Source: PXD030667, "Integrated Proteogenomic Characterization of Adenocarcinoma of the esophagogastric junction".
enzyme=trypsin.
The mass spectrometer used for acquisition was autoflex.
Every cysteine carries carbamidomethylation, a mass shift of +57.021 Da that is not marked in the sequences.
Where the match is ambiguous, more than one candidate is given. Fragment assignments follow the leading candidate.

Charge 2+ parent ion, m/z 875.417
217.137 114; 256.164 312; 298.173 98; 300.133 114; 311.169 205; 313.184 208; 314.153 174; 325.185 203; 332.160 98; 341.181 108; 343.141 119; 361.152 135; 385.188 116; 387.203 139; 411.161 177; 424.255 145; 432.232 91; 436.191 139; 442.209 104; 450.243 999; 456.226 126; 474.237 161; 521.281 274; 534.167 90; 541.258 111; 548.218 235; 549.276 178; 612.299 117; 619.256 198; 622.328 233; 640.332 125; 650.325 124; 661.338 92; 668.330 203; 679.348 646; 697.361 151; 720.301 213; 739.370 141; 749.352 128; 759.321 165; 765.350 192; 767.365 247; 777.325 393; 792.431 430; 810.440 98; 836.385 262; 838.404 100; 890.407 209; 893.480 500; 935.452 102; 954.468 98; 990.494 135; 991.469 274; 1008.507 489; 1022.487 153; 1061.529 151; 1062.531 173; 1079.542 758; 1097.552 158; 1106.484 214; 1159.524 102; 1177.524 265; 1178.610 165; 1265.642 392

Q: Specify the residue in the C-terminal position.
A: It is lysine (K).

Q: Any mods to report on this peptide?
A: Yes. Modification entry: phosphorylation on S15.

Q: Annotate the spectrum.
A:
ion	m/z
b3	256.164
y3-H3PO4	313.184
int LMS-H2O	314.153
int LMS	332.160
b4	387.203
y3	411.161
y4-H3PO4	450.243
b5-H2O	456.226
b5	474.237
y5-H3PO4	521.281
y4	548.218
y5	619.256
y6-H3PO4	622.328
b14-H2O²⁺	661.338
y7-H3PO4	679.348
y6	720.301
y7-H2O	759.321
y7	777.325
y8-H3PO4	792.431
y8	890.407
y9-H3PO4	893.480
y9	991.469
y10-H3PO4	1008.507
y11-H3PO4	1079.542
y10	1106.484
y11-H2O	1159.524
y11	1177.524
y12-H3PO4	1178.610
y13-H3PO4	1265.642

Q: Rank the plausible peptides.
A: AALMSVADTLGTAHS[Phospho]PK
Estimated confidence: 98%

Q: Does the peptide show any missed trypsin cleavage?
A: No.

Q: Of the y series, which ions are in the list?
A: y3, y4, y5, y6, y7, y8, y9, y10 and y11.

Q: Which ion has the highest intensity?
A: The ion y4-H3PO4 accounts for m/z 450.243: the last 4 residues (HSPK), charge 1+ after loss of phosphoric acid.

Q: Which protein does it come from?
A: Probable E3 ubiquitin-protein ligase IRF2BPL (IRF2BPL, Q9H1B7), residues 625 to 641.